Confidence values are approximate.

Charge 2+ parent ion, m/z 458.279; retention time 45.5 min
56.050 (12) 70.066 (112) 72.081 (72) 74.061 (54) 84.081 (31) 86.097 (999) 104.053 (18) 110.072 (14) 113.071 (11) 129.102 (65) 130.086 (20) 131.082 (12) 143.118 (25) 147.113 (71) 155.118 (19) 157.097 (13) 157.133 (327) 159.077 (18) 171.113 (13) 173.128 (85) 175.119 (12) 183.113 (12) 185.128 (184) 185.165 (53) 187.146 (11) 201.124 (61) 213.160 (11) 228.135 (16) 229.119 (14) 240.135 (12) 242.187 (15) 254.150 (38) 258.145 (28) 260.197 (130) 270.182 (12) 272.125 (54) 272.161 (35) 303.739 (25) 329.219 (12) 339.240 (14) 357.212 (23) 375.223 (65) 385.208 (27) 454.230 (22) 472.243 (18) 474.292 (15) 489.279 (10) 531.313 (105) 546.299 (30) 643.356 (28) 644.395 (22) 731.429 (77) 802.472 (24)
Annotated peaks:
  147.113 y1
  260.197 y2
  375.223 y3
  474.292 y4
  531.313 y5
  644.395 y6
  731.429 y7
  802.472 y8
  185.128 b2
  272.161 b3
  129.102 y1-H2O
  130.086 y1-NH3
  242.187 y2-H2O
  357.212 y3-H2O
  254.150 b3-H2O
  157.133 a2
  131.082 int. AS-CO
  143.118 int. LG-CO
  157.097 int. GV
  159.077 int. AS
  171.113 int. LG
  173.128 int. SL-CO
  183.113 int. SL-H2O
  201.124 int. SL
  229.119 int. DL
  240.135 int. SLG-H2O
  258.145 int. SLG
  270.182 int. LGV
  272.125 int. GVD
  385.208 int. LGVD
  72.081 immonium V
  84.081 immonium K-NH3
  86.097 immonium L/I
First choice: LASLGVDLK
Assignment confidence: 99%
Modifications: none
Calculated mass: 914.5437 Da
Intensity explained: 84%
Cleavages seen: 8 of 8
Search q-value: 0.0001
From protein: UDP-N-acetylglucosamine 1-carboxyvinyltransferase (murA, A0A3F3H0B8)
Residues: 409-417
Species: Fructobacillus tropaeoli
Measured neutral mass: 914.543 Da
Residues the ladder does not order: none

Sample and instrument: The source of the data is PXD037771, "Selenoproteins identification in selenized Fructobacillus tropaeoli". Sample species: Fructobacillus tropaeoli. Sample details: strain: CRL 2034; material: cell-free extract; medium: MRSf; time: 24 h growth; extract: size-exclusion chromatography selenium peak fraction, trypsin digest. Protease: trypsin. Precursors were fragmented using HCD; instrument: Q Exactive HF.